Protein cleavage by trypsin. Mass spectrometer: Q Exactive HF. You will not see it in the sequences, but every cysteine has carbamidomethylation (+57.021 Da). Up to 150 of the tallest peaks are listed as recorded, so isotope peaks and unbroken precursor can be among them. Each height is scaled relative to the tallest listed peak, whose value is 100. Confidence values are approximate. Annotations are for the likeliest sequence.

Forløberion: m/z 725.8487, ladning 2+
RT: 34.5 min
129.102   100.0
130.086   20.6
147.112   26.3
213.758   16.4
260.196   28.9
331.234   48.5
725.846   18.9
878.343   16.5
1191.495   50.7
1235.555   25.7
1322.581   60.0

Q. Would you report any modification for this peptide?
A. No.

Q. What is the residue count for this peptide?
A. 13 amino acid residues.

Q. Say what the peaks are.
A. 147.112 is y1+, 260.196 is y2+, 331.234 is y3+, 1235.555 is y11+, 1322.581 is y12+, 878.343 is b8+, 1191.495 is b11+, 129.102 is y1-H2O+, 130.086 is y1-NH3+, 725.846 is prec++

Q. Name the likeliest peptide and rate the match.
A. KSEDDSESIEALK
Confidence: 99%

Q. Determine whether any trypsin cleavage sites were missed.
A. 1: after K1.

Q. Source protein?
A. dUTPase (MLI01_19680, A0A4Y4BB40, Microbacterium maritypicum), residues 38 to 50 (other genes whose proteins hold it: 1).

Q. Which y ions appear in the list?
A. y1, y2, y3, y11 and y12.